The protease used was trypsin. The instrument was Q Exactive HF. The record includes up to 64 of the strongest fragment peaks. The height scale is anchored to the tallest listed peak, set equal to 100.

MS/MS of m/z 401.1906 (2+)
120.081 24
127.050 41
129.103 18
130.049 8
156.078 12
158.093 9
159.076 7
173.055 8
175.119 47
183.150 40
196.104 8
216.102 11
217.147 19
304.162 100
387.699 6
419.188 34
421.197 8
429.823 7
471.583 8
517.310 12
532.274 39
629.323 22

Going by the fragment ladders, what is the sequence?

The neutral mass calculated from the precursor m/z 401.1906 and charge 2+ is 800.367 Da.

y ions in order from the C-terminus, measured from water plus a proton (19.018):
y1 175.119: +156.101 = R
y2 304.162: +129.043 = E
y3 419.188: +115.026 = D
y4 532.274: +113.086 = L/I
y5 629.323: +97.049 = P
Step from the final y ion to the whole peptide (MH+): 172.05 = possibly D + G (order not shown)

The steps fix [172.05 Da]PLDER, where a mass stands for residues that they leave open. L stands for leucine or isoleucine, which have the same mass.

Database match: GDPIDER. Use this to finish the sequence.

172.05 = GD (calculated 172.048)
Total: 800.366 Da calculated, 800.367 Da from the precursor.

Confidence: confident
Ions assigned: 158.093 y1-NH3; 173.055 b2; 175.119 y1; 304.162 y2; 419.188 y3; 532.274 y4; 629.323 y5